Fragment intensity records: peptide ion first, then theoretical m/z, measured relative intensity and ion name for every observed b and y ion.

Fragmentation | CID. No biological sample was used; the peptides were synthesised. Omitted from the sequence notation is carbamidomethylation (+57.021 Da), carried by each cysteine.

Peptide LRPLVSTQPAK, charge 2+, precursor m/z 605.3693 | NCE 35
```text
218.150 (3.0) <y(2)>
270.192 (14.0) <b(2)>
290.202 (2.0) <b(5)^2+>
315.203 (43.0) <y(3)>
316.174 (6.0) <y(6)^2+>
384.242 (1.0) <b(7)^2+>
443.261 (2.0) <y(4)>
448.272 (7.0) <b(8)^2+>
470.777 (5.0) <y(9)^2+>
480.329 (4.0) <b(4)>
496.798 (8.0) <b(9)^2+>
532.317 (2.0) <b(10)^2+>
544.309 (3.0) <y(5)>
548.827 (2.0) <y(10)^2+>
579.398 (20.0) <b(5)>
631.341 (12.0) <y(6)>
666.430 (5.0) <b(6)>
730.409 (4.0) <y(7)>
767.477 (9.0) <b(7)>
895.536 (100.0) <b(8)>
940.546 (55.0) <y(9)>
1063.626 (22.0) <b(10)>
```

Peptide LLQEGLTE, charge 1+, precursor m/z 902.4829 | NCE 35
```text
355.234 (10.0) <b(3)>
484.277 (17.0) <b(4)>
541.298 (13.0) <b(5)>
548.256 (21.0) <y(5)>
654.382 (100.0) <b(6)>
676.315 (39.0) <y(6)>
755.430 (80.0) <b(7)>
789.399 (15.0) <y(7)>
```

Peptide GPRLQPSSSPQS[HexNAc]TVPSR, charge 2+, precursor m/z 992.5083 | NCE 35
```text
311.183 (13.0) <b(3)>
359.204 (38.0) <y(3)>
424.267 (11.0) <b(4)>
458.272 (21.0) <y(4)>
552.325 (30.0) <b(5)>
559.320 (13.0) <y(5)>
568.296 (3.0) <b(11)^2+>
581.291 (2.0) <y(9)^2+>
624.807 (4.0) <y(10)^2+>
649.378 (1.0) <b(6)>
668.323 (2.0) <y(11)^2+>
736.410 (9.0) <b(7)>
780.879 (5.0) <y(13)^2+>
823.442 (14.0) <b(8)>
849.431 (17.0) <y(6)>
861.936 (2.0) <b(15)^2+>
905.453 (7.0) <b(16)^2+>
910.474 (28.0) <b(9)>
915.471 (68.0) <y(15)^2+>
963.998 (20.0) <y(16)^2+>
977.490 (78.0) <y(7)>
1007.527 (3.0) <b(10)>
1074.543 (48.0) <y(8)>
1135.585 (15.0) <b(11)>
1161.575 (21.0) <y(9)>
1248.607 (14.0) <y(10)>
1335.639 (6.0) <y(11)>
1425.697 (5.0) <b(12)>
1432.691 (100.0) <y(12)>
1526.745 (8.0) <b(13)>
1560.750 (11.0) <y(13)>
1625.813 (37.0) <b(14)>
1673.834 (36.0) <y(14)>
1722.866 (16.0) <b(15)>
1809.898 (11.0) <b(16)>
1829.935 (3.0) <y(15)>
```

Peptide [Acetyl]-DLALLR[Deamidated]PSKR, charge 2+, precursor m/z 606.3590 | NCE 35
```text
175.119 (3.0) <y(1)>
271.129 (23.0) <b(2)>
303.214 (1.0) <y(2)>
322.696 (1.0) <y(5)^2+>
342.166 (70.0) <b(3)>
379.238 (2.0) <y(6)^2+>
390.246 (2.0) <y(3)>
411.740 (4.0) <b(7)^2+>
435.780 (10.0) <y(7)^2+>
455.250 (66.0) <b(4)>
471.298 (18.0) <y(8)^2+>
487.299 (100.0) <y(4)>
519.303 (7.0) <b(9)^2+>
527.840 (65.0) <y(9)^2+>
568.334 (26.0) <b(5)>
644.384 (37.0) <y(5)>
757.468 (43.0) <y(6)>
870.552 (15.0) <y(7)>
941.589 (5.0) <y(8)>
1037.599 (2.0) <b(9)>
```

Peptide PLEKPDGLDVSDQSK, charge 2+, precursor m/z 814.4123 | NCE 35
```text
340.187 (14.0) <b(3)>
362.203 (4.0) <y(3)>
468.282 (12.0) <b(4)>
477.230 (2.0) <y(4)>
564.262 (9.0) <y(5)>
565.334 (3.0) <b(5)>
580.775 (3.0) <y(11)^2+>
633.814 (1.0) <b(12)^2+>
644.823 (10.0) <y(12)^2+>
663.331 (23.0) <y(6)>
680.361 (18.0) <b(6)>
697.844 (4.0) <b(13)^2+>
709.344 (12.0) <y(13)^2+>
737.383 (2.0) <b(7)>
741.360 (5.0) <b(14)^2+>
765.886 (8.0) <y(14)^2+>
778.358 (13.0) <y(7)>
850.467 (5.0) <b(8)>
891.442 (2.0) <y(8)>
948.463 (28.0) <y(9)>
965.494 (15.0) <b(9)>
1063.490 (3.0) <y(10)>
1064.562 (9.0) <b(10)>
1151.594 (3.0) <b(11)>
1160.543 (100.0) <y(11)>
1266.621 (15.0) <b(12)>
1288.638 (7.0) <y(12)>
1394.680 (4.0) <b(13)>
1417.681 (2.0) <y(13)>
1481.712 (1.0) <b(14)>
```

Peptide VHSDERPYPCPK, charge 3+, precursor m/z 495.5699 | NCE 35
```text
220.100 (6.0) <b(4)^2+>
237.135 (22.0) <b(2)>
244.166 (2.0) <y(2)>
324.167 (1.0) <b(3)>
362.672 (2.0) <b(6)^2+>
404.196 (2.0) <y(3)>
439.194 (27.0) <b(4)>
459.237 (7.0) <y(7)^2+>
523.758 (70.0) <y(8)^2+>
581.271 (5.0) <y(9)^2+>
621.272 (3.0) <b(10)^2+>
624.788 (100.0) <y(10)^2+>
664.312 (1.0) <y(5)>
669.798 (1.0) <b(11)^2+>
693.317 (6.0) <y(11)^2+>
761.365 (4.0) <y(6)>
```

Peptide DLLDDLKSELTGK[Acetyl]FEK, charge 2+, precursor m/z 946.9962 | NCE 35
```text
342.202 (2.0) <b(3)>
423.224 (11.0) <y(3)>
457.229 (4.0) <b(4)>
497.266 (2.0) <y(8)^2+>
572.256 (10.0) <b(5)>
604.830 (10.0) <y(10)^2+>
622.324 (2.0) <b(11)^2+>
650.351 (18.0) <y(5)>
650.835 (12.0) <b(12)^2+>
661.372 (22.0) <y(11)^2+>
685.340 (16.0) <b(6)>
718.885 (18.0) <y(12)^2+>
735.888 (8.0) <b(13)^2+>
751.398 (18.0) <y(6)>
776.399 (23.0) <y(13)^2+>
813.435 (11.0) <b(7)>
832.941 (19.0) <y(14)^2+>
864.483 (18.0) <y(7)>
873.943 (12.0) <b(15)^2+>
889.483 (74.0) <y(15)^2+>
900.467 (5.0) <b(8)>
993.525 (19.0) <y(8)>
1029.510 (6.0) <b(9)>
1080.557 (100.0) <y(9)>
1142.594 (12.0) <b(10)>
1208.652 (35.0) <y(10)>
1243.642 (15.0) <b(11)>
1300.663 (1.0) <b(12)>
1321.736 (19.0) <y(11)>
1436.763 (14.0) <y(12)>
1470.769 (8.0) <b(13)>
1551.790 (10.0) <y(13)>
1617.837 (2.0) <b(14)>
1746.880 (7.0) <b(15)>
```

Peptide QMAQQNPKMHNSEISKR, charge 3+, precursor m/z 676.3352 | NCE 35
```text
331.143 (10.5) <b(3)>
485.757 (15.8) <y(8)^2+>
503.330 (15.8) <y(4)>
551.277 (15.8) <y(9)^2+>
615.325 (10.5) <y(10)^2+>
632.373 (10.5) <y(5)>
654.800 (5.3) <b(11)^2+>
663.851 (36.8) <y(11)^2+>
719.405 (21.1) <y(6)>
720.872 (36.8) <y(12)^2+>
784.902 (36.8) <y(13)^2+>
833.448 (26.3) <y(7)>
848.931 (26.3) <y(14)^2+>
884.450 (100.0) <y(15)^2+>
926.451 (5.3) <b(8)>
970.506 (5.3) <y(8)>
```

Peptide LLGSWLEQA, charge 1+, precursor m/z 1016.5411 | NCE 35
```text
347.156 (2.0) <y(3)>
371.229 (4.0) <b(4)>
460.240 (4.0) <y(4)>
557.308 (24.0) <b(5)>
646.320 (11.0) <y(5)>
670.392 (32.0) <b(6)>
733.352 (3.0) <y(6)>
790.373 (19.0) <y(7)>
799.435 (54.0) <b(7)>
903.457 (4.0) <y(8)>
927.493 (100.0) <b(8)>
```

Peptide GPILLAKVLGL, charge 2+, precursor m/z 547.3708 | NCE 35
```text
189.123 (16.1) <y(2)>
268.166 (8.1) <b(3)>
302.207 (9.7) <y(3)>
381.250 (16.1) <b(4)>
396.771 (4.8) <b(8)^2+>
401.276 (4.8) <y(4)>
413.792 (3.2) <y(8)^2+>
453.313 (8.1) <b(9)^2+>
470.334 (9.7) <y(9)^2+>
481.823 (51.6) <b(10)^2+>
494.334 (61.3) <b(5)>
518.860 (100.0) <y(10)^2+>
529.371 (64.5) <y(5)>
565.371 (24.2) <b(6)>
600.408 (70.9) <y(6)>
693.466 (6.5) <b(7)>
713.492 (45.2) <y(7)>
792.534 (30.6) <b(8)>
826.576 (12.9) <y(8)>
905.618 (62.9) <b(9)>
962.640 (12.9) <b(10)>
```